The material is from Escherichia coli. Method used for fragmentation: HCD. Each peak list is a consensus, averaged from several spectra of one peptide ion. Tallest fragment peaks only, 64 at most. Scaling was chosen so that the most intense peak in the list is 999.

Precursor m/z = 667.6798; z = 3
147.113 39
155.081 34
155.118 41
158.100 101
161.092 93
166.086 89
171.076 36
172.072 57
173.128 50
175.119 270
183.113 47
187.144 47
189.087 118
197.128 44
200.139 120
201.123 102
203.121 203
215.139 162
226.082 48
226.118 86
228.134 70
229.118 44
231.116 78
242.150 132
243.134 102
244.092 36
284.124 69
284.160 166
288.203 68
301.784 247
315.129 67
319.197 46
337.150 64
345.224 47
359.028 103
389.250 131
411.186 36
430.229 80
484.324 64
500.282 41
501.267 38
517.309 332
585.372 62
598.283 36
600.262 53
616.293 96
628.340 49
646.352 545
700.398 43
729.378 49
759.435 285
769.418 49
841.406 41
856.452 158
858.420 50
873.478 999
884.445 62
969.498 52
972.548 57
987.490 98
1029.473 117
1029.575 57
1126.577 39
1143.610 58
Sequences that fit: {"TSLQADLENGVNLEQTIR": 0.99}
Modifications: none; Formula: C83H141N25O32; Theoretical neutral mass: 2000.0174 Da; Cleavages seen: 15 of 17; Residues the ladder does not order: T1-S2, L3-Q4
Identified fragments: y1+ +R = 175.119; y2+ +I = 288.203; y3+ +T = 389.250; y4+ +Q = 517.309; y5+ +E = 646.352; y6+ +L = 759.435; y7+ +N = 873.478; y8+ +V = 972.548; y9+ +G = 1029.575; y10+ +N = 1143.610; b2+ +TS = 189.087; b4+ +LQ = 430.229; b5+ +A = 501.267; b6+ +D = 616.293; b7+ +L = 729.378; b8+ +E = 858.420; y4-NH3+ = 500.282; y5-H2O+ = 628.340; y7-NH3+ = 856.452; y10-NH3+ = 1126.577; b2-H2O+ = 171.076; b3-H2O+ = 284.160; b6-H2O+ = 598.283; a2+ = 161.092; int. NG = 172.072; int. SL-CO = 173.128; int. SL-H2O = 183.113; int. TI-CO = 187.144; int. TI-H2O = 197.128; int. NL-CO = 200.139; int. SL = 201.123; int. TI = 215.139; int. EN-H2O = 226.082; int. NL = 228.134; int. DL = 229.118; int. LQ = 242.150; int. LE = 243.134; int. EN = 244.092; int. QAD = 315.129